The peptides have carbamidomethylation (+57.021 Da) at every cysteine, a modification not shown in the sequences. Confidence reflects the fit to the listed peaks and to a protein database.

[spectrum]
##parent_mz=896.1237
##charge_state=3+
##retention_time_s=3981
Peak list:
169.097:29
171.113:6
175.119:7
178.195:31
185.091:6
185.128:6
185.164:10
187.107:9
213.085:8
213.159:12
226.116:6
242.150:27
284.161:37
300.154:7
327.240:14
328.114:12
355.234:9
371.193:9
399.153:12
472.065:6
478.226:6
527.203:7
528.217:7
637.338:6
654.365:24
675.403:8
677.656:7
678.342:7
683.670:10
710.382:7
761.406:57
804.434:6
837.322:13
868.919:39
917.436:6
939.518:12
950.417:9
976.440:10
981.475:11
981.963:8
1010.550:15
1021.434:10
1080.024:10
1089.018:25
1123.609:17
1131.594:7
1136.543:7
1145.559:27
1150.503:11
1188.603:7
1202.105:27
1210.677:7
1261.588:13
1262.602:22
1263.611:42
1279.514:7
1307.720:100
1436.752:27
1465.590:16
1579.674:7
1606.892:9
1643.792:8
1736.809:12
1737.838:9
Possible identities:
- GLARPEHPPPAPTGQDDPQSQLLPAP 0.90
Error: -0.7 ppm; Intensity explained: 38%; Bond coverage: 11 of 25; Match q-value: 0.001; Protein: Endosomal/lysosomal proton channel TMEM175 (TMEM175, Q9BSA9); Organism: Homo sapiens; Observed mass: 2685.349 Da
Ion assignments: y2+ = 187.107 | y3+ = 284.161 | b2+ = 171.113 | b3+ = 242.150 | b7+ = 761.406 | b11+ = 1123.609 | b17+ = 1736.809 | b17++ = 868.919 | b18++ = 917.436 | b19++ = 981.475 | b21++ = 1089.018 | b22++ = 1145.559 | b23++ = 1202.105 | y2-H2O+ = 169.097 | b21-H2O++ = 1080.024 | b22-H2O++ = 1136.543 | internal DDP = 328.114 | internal QLL = 355.234

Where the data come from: The biological material was derived from Homo sapiens. Sample details: material: retinal pigment epithelium, organelle-enriched fraction; clinical group: early AMD (Minnesota Grading System stage 2). Protease: trypsin. Spectrometer: Orbitrap Fusion Lumos.